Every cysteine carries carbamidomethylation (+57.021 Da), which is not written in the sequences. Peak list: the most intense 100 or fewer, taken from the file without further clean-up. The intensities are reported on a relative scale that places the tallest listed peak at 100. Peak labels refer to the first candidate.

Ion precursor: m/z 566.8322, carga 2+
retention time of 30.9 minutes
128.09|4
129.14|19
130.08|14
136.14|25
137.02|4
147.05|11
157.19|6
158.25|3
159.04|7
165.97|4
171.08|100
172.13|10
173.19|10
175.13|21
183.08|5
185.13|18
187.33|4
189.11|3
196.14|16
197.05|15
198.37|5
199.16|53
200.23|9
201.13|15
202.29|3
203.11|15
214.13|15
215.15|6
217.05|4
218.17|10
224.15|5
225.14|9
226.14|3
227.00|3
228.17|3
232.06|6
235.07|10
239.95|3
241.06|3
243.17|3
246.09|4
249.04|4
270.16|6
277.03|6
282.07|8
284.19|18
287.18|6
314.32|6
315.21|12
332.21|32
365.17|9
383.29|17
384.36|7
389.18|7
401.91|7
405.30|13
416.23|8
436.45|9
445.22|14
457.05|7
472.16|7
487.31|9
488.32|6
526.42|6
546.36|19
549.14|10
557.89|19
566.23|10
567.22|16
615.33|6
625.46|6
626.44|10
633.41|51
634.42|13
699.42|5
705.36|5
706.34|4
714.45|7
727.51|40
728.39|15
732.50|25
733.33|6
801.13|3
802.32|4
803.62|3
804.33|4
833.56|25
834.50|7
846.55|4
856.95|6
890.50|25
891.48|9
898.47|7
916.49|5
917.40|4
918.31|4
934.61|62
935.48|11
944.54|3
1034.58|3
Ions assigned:
171.08: a2
934.61: y9
199.16: b2
633.41: y6
332.21: y3
732.50: y7
833.56: y8
129.14: y1-H2O
546.36: y5
557.89: p-H2O++
383.29: b4-H2O
201.13: y2-NH3
445.22: y4
634.42: y6 13C
315.21: y3-NH3
147.05: y1
935.48: y9 13C
218.17: y2
714.45: y7-H2O
898.47: b9-NH3
834.50: y8 13C
314.32: y3-H2O
733.33: y7 13C
615.33: y6-H2O
916.49: y9-H2O
Ranking:
1) VVTTVSTLNAK - 99%
Elemental formula: C49H89N13O17 | Calculated monoisotopic mass: 1131.6499 Da | Intensity explained: 48% | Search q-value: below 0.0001 | Species: Mycolicibacterium smegmatis

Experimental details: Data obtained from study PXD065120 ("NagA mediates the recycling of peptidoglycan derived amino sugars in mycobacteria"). Organism: Mycolicibacterium smegmatis. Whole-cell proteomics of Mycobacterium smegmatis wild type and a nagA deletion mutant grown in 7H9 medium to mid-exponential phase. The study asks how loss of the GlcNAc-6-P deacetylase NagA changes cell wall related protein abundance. Conditions of this sample: material: whole cells; medium: Middlebrook 7H9; time: mid-exponential phase (OD600 0.8); genotype: wild type. The digest was prepared with trypsin. For these measurements the instrument was Orbitrap Fusion. Fragment tolerance: 0.5 m/z.